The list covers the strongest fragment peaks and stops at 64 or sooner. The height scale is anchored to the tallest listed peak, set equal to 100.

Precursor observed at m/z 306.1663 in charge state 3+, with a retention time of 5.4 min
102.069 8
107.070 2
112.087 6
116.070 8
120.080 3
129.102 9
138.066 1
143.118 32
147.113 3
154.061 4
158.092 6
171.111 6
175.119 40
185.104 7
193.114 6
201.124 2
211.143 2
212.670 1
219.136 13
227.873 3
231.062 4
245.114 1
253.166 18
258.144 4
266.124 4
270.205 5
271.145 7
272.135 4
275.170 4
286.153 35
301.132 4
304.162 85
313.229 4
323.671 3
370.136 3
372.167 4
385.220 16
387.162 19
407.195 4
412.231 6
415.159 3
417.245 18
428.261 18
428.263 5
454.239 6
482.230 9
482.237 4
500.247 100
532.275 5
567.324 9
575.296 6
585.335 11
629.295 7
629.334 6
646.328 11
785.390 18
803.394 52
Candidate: no peptide assigned
Measured neutral mass: 915.477 Da

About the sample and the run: Proteins were subjected to digestion with trypsin.